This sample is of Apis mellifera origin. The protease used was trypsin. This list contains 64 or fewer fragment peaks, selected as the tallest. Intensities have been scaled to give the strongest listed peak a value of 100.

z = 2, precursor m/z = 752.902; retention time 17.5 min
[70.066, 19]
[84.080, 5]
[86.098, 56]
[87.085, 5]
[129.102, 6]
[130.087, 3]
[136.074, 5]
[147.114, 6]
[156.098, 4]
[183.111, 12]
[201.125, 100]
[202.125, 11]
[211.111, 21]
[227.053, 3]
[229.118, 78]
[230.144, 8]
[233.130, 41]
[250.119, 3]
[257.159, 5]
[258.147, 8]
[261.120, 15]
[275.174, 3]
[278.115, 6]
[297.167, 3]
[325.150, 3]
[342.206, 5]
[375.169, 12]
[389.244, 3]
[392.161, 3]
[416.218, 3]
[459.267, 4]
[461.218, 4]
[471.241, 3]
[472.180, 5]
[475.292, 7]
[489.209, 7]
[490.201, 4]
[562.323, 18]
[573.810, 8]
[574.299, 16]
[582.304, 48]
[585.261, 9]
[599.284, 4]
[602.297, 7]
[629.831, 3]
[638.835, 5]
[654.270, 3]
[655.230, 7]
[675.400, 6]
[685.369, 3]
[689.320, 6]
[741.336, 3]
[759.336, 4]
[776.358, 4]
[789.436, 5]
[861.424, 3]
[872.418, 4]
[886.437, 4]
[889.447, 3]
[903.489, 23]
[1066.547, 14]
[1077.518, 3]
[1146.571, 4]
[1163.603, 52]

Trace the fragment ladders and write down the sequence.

Precursor m/z 752.902, charge 2+, neutral mass 1503.789 Da.

y series from the C-terminal end, starting value H2O + H+ (19.018):
y1 147.114: +128.096 = K
y2 275.174: +128.060 = Q
y4 475.292: +200.118 = a mass that would fit L/I + S, or T + V
y5 562.323: +87.031 = S
y6 675.400: +113.077 = L/I
y7 789.436: +114.036 = N
y8 903.489: +114.053 = N
y9 1066.547: +163.058 = Y
y10 1163.603: +97.056 = P
Between the last y ion and the whole peptide (MH+): 341.19 = an unresolved gap

b series, N-terminal end first, starting from the mass of a proton (1.007):
b2 229.118: +228.111 = a mass that would fit D + L/I, or E + V, or M + P
b3 342.206: +113.088 = L/I

Reading, N- to C-terminus: [gap 228.111]LPYNNLS[gap 200.118]QK (unresolved stretches are given as masses). L is written for L/I.

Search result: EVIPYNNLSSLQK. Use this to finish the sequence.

EV weighs 228.111, for the gap of 228.111.
SL weighs 200.116, for the gap of 200.118.
Peptide mass: 1503.793 Da (calculated).

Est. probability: 0.99
Marked peaks:
- y1, 147.114
- y2, 275.174
- y4, 475.292
- y5, 562.323
- y6, 675.400
- y7, 789.436
- y8, 903.489
- y9, 1066.547
- y10, 1163.603
- y10^2, 582.304
- y11^2, 638.835
- b2, 229.118
- b3, 342.206
- b5, 602.297
- y1-H2O, 129.102
- y1-NH3, 130.087
- y2-H2O, 257.159
- y2-NH3, 258.147
- y8-NH3, 886.437
- y10-NH3, 1146.571
- y10-NH3^2, 573.810
- y11-H2O^2, 629.831
- b2-H2O, 211.111
- a2, 201.125
- internal PY-CO, 233.130
- internal YN-CO, 250.119
- internal PY, 261.120
- internal YN, 278.115
- internal PYN, 375.169
- internal YNN, 392.161
- internal SSLQ, 416.218
- internal PYNN, 489.209
- internal PYNNLS, 689.320
- immonium P, 70.066
- immonium K-NH3, 84.080
- immonium L/I, 86.098
- immonium Y, 136.074
- a2 iso1, 202.125